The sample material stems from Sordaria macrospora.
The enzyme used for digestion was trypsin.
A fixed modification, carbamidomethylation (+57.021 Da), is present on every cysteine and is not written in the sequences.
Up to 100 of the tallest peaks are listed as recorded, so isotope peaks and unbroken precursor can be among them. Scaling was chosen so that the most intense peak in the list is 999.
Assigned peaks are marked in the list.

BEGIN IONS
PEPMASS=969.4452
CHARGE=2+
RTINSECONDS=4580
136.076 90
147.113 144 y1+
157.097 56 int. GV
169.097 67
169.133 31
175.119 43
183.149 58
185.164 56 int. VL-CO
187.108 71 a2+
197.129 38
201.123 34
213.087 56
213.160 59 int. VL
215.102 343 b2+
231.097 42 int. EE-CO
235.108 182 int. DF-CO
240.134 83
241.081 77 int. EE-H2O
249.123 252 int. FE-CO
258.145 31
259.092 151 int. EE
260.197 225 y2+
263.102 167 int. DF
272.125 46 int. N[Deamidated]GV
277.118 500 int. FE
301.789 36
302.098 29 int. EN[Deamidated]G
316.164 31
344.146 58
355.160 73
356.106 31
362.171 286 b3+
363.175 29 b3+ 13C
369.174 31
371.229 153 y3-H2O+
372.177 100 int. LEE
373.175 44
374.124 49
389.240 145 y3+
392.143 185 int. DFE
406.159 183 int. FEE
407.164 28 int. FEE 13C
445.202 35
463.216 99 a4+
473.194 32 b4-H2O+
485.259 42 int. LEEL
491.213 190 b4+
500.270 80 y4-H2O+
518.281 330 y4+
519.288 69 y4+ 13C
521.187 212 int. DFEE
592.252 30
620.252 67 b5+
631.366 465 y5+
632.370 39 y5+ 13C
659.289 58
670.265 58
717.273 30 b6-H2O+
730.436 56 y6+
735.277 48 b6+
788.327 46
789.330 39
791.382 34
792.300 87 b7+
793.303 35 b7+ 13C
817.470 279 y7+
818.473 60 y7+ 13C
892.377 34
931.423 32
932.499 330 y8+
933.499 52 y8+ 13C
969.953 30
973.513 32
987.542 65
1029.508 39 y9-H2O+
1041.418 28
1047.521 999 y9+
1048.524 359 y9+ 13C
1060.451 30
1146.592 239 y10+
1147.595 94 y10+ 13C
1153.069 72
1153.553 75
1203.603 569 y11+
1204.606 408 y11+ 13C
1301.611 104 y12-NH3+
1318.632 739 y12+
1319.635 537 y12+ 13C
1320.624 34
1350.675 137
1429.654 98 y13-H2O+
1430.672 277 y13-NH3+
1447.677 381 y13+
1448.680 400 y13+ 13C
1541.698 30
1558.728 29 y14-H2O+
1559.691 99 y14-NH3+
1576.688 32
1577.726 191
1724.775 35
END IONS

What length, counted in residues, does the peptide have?
17 amino acid residues.

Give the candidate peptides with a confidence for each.
VDFEEN[Deamidated]GVDDSVLEELK, probability 99%